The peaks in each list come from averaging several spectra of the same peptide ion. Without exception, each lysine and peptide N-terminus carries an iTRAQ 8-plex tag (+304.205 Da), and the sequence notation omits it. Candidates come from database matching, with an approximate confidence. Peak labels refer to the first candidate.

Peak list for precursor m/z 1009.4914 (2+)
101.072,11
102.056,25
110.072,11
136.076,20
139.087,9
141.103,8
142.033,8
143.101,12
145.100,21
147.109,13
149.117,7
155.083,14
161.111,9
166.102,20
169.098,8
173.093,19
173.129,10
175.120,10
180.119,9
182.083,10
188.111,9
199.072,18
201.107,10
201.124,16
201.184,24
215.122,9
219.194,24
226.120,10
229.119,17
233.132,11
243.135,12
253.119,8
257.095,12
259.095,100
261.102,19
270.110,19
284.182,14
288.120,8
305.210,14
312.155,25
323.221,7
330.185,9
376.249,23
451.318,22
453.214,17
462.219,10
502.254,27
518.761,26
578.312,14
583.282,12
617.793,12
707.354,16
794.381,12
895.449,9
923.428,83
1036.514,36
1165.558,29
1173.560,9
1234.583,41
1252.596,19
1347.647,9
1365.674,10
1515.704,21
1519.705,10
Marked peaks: 182.083 = y1 +Y | 253.119 = y2 +A | 376.249 = b1 +A | 578.312 = b3 +SD | 707.354 = b4 +E | 794.381 = b5 +S | 923.428 = b6 +E | 1036.514 = b7 +L | 1165.558 = b8 +E | 1252.596 = b9 +S | 1365.674 = b10 +L | 1234.583 = b9-H2O | 270.110 = internal DAT-H2O | 288.120 = internal DAT | 102.056 = E immonium | 136.076 = Y immonium | 305.210 = tag ion
Assignment: ASDESELESLLDATAY [99%]
Theoretical neutral mass: 2016.9682 Da | Backbone bonds with an ion: 11 of 15 | Source protein: Glycine cleavage system H protein (gcvH, P0A6T9) | Location: 107-122

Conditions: Taxon: Escherichia coli. MS/MS fragmentation: HCD.